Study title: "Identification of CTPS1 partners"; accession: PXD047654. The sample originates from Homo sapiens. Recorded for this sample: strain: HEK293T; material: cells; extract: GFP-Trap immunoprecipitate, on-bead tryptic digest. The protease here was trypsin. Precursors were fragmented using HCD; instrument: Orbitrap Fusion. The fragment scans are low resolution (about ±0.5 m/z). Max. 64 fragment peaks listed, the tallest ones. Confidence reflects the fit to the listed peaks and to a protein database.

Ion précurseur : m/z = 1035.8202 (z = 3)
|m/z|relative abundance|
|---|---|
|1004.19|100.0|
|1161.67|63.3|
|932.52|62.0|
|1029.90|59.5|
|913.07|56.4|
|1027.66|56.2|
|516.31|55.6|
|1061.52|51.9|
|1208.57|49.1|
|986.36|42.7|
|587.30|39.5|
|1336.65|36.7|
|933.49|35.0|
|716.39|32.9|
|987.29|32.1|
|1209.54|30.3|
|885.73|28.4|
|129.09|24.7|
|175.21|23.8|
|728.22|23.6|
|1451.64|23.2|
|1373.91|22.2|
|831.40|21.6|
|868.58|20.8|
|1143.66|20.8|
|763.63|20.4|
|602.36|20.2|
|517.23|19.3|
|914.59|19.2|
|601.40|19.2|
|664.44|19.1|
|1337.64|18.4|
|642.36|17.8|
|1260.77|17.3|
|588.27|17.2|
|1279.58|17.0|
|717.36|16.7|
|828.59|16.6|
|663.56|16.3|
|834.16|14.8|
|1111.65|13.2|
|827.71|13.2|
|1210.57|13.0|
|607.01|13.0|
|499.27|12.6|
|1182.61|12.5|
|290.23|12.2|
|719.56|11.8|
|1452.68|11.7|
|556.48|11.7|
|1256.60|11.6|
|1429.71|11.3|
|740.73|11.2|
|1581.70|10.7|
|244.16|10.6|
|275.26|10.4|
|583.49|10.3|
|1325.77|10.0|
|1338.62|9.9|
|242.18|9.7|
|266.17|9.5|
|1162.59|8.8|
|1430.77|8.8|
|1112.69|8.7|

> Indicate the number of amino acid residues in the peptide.
Residues: 29.

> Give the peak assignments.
{"y(1)": 175.21, "y(2)": 290.23, "y(4)": 516.31, "y(5)": 587.30, "y(6)": 716.39, "y(7)": 831.40, "y(8)": 932.52, "y(9)": 1061.52, "y(10)": 1208.57, "y(11)": 1279.58, "y(12)": 1336.65, "y(13)": 1451.64, "b(2)": 242.18, "b(6)": 601.40, "b(9)": 868.58, "b(11)": 1111.65, "b(11)^2": 556.48, "b(12)^2": 607.01, "b(13)": 1325.77, "b(13)^2": 663.56, "b(14)^2": 728.22, "b(15)^2": 763.63, "b(17)^2": 885.73, "b(6)-H2O": 583.49, "y(4)-NH3 or b(10)^2": 499.27, "prec-H2O^3": 1029.90, "y(4) M+1": 517.23, "y(5) M+1": 588.27, "y(6) M+1": 717.36, "y(8) M+1": 933.49, "b(11) M+1": 1112.69, "y(10) M+1": 1209.54, "y(12) M+1": 1337.64, "y(13) M+1": 1452.68}

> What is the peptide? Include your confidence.
KIKGSSPGIQDTLEAEDGAFETDEAPEDR
Confidence: 99%

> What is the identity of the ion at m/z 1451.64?
m/z 1451.64 is identified as y(13), representing the last 13 residues (DGAFETDEAPEDR), charge 1+.

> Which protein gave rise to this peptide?
WD repeat-containing protein 3 (WDR3, Q9UNX4), residues 236 to 264.

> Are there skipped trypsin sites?
Total missed: 2 (after K1 and K3).

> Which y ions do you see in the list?
y1, y2, y4, y5, y6, y7, y8, y9, y10, y11, y12 and y13.